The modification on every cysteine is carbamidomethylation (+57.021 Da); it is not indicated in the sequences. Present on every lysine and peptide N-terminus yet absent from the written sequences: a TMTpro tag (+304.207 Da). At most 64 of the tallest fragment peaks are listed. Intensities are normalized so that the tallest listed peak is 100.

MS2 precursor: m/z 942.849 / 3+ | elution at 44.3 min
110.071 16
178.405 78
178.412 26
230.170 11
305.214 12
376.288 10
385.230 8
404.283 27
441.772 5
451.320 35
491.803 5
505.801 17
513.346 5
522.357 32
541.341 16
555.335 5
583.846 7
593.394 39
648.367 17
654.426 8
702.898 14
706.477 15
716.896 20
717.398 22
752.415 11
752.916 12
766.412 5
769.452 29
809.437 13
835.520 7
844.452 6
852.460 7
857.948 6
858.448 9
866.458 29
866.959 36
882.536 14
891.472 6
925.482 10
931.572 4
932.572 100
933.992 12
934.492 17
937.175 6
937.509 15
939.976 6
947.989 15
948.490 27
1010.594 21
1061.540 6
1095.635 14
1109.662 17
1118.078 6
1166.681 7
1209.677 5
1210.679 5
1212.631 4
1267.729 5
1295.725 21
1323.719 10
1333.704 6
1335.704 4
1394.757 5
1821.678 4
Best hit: VHLDIQVGEHANNYPEIAAK 0.99
Chemical formula: C114[13C]14H202N30[15N]4O37 | Share of listed intensity explained: 77% | Bonds covered: 19 of 19 | Organism: Homo sapiens | Neutral mass: 2825.525 Da
Fragment ions: 451.32 is y1 | 522.36 is y2 | 593.39 is y3 | 706.48 is y4 | 835.52 is y5 | 932.57 is y6 | 1095.64 is y7 | 1209.68 is y8 | 1323.72 is y9 | 1394.76 is y10 | 766.41 is y11(2+) | 404.28 is b1 | 541.34 is b2 | 654.43 is b3 | 769.45 is b4 | 385.23 is b4(2+) | 882.54 is b5 | 441.77 is b5(2+) | 1010.59 is b6 | 505.80 is b6(2+) | 1109.66 is b7 | 555.34 is b7(2+) | 1166.68 is b8 | 583.85 is b8(2+) | 1295.73 is b9 | 648.37 is b9(2+) | 716.90 is b10(2+) | 752.42 is b11(2+) | 809.44 is b12(2+) | 866.46 is b13(2+) | 947.99 is b14(2+) | 857.95 is b13-NH3(2+) | 376.29 is a1 | 513.35 is a2 | 1267.73 is a9 | 937.18 is parent-NH3(3+) | 110.07 is imm(H) | 305.21 is intact tag | 717.40 is b10(2+) iso1 | 752.92 is b11(2+) iso1 | 858.45 is b13-NH3(2+) iso1 | 866.96 is b13(2+) iso1 | 937.51 is parent-NH3(3+) iso1 | 948.49 is b14(2+) iso1 | 1210.68 is y8 iso1

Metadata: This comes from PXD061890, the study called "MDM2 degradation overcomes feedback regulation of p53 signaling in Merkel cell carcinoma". This one is from Homo sapiens. The proteins underwent trypsin digestion. Spectra were recorded on Orbitrap Fusion Lumos using HCD fragmentation.